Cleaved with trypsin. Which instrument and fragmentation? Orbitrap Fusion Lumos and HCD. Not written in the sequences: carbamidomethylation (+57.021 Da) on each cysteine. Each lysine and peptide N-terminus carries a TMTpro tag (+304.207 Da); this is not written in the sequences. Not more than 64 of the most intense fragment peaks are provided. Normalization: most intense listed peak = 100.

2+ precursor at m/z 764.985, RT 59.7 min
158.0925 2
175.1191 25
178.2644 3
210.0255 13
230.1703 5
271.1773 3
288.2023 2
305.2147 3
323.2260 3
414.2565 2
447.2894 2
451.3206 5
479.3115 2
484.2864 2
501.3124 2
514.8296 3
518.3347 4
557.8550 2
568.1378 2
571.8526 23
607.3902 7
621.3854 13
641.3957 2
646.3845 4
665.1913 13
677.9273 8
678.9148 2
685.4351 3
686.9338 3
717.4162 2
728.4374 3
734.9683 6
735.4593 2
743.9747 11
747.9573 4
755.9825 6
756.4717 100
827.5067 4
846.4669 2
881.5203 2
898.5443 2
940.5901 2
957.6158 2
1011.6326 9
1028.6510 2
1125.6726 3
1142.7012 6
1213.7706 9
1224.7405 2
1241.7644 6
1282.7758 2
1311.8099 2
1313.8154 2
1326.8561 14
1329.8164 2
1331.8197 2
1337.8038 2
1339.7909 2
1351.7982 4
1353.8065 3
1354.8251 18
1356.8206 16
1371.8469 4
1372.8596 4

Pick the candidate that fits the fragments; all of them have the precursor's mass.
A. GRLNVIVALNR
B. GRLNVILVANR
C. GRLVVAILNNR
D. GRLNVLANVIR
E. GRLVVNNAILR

D - GRLNVLANVIR. Matched b and y ions per candidate: 9 for A, 9 for B, 6 for C, 16 for D and 9 for E.

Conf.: 99%
Peak annotations: 175.1191 = y1 | 288.2023 = y2 | 501.3124 = y4 | 685.4351 = y6 | 898.5443 = y8 | 1011.6326 = y9 | 518.3347 = b2 | 957.6158 = b6 | 479.3115 = b6++ | 1028.6510 = b7 | 514.8296 = b7++ | 1142.7012 = b8 | 571.8526 = b8++ | 1241.7644 = b9 | 621.3854 = b9++ | 677.9273 = b10++ | 158.0925 = y1-NH3 | 271.1773 = y2-NH3 | 484.2864 = y4-NH3 | 881.5203 = y8-NH3 | 728.4374 = b4-NH3 | 827.5067 = b5-NH3 | 414.2565 = b5-NH3++ | 940.5901 = b6-NH3 | 1125.6726 = b8-NH3 | 1224.7405 = b9-NH3 | 1213.7706 = a9 | 755.9825 = precursor-H2O++ | 756.4717 = precursor-NH3++ | 305.2147 = tag ion